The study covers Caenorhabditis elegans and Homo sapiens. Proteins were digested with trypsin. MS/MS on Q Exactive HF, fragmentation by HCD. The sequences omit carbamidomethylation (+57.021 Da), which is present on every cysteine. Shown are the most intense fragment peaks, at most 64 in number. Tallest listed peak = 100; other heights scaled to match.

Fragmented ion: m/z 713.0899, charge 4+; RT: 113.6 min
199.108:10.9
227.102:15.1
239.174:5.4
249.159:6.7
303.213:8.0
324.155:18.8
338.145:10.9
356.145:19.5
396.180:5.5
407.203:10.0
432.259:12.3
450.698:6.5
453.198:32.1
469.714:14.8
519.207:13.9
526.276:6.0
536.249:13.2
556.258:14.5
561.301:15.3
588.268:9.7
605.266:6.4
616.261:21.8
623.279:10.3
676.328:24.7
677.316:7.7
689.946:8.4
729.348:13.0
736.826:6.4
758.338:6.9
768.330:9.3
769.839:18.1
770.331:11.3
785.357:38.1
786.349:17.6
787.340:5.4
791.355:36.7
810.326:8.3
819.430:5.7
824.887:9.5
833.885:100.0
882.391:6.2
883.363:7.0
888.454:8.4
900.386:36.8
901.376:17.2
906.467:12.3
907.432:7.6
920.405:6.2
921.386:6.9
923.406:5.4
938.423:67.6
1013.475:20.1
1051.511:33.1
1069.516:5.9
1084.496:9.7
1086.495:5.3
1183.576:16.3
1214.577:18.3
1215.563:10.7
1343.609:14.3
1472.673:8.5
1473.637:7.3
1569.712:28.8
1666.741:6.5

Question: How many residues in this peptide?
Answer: The peptide is 24 residues long.

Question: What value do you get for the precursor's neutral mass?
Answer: Neutral mass: 2848.330 Da; formula: (m/z − 1.00728) × 4.

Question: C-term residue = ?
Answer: Lysine, K.

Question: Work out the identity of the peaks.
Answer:
| m/z | ion |
|---|---|
| 303.213 | y2 +RK |
| 432.259 | y3 +E |
| 561.301 | y4 +E |
| 676.328 | y5 +D |
| 791.355 | y6 +D |
| 396.180 | y6^2 |
| 938.423 | y7 +F |
| 469.714 | y7^2 |
| 1051.511 | y8 +I |
| 1214.577 | y9 +Y |
| 1343.609 | y10 +E |
| 1472.673 | y11 +E |
| 736.826 | y11^2 |
| 1569.712 | y12 +P |
| 785.357 | y12^2 |
| 1666.741 | y13 +P |
| 833.885 | y13^2 |
| 556.258 | y13^3 |
| 819.430 | b8 |
| 906.467 | b9 +S |
| 1069.516 | b10 +Y |
| 1183.576 | b11 +N |
| 920.405 | y7-H2O |
| 921.386 | y7-NH3 |
| 824.887 | y13-H2O^2 |
| 882.391 | y14-NH3^2 |
| 888.454 | b9-H2O |
| 199.108 | internal PT |
| 227.102 | internal PE |
| 324.155 | internal PPE |
| 338.145 | internal HAE |
| 356.145 | internal PEE |
| 407.203 | internal PTHA |
| 453.198 | internal PPEE |
| 519.207 | internal PEEY |
| 536.249 | internal PTHAE |
| 616.261 | internal PPEEY |
| 623.279 | internal PTHAES |
| 729.348 | internal PPEEYI |

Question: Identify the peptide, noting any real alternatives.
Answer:
* VALPTHAESYNPPEEYIFDDEERK - 99%

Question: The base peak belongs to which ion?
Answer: m/z 833.885 = y13^2; the last 13 residues (PPEEYIFDDEERK), charge 2+.

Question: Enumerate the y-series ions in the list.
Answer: y2, y3, y4, y5, y6, y7, y8, y9, y10, y11, y12 and y13.

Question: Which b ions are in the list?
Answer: b8, b9, b10 and b11.

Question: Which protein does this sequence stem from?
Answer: Ribosome biogenesis protein BOP1 homolog (Y48B6A.1, Q9U2A9, Caenorhabditis elegans), residues 236 to 259.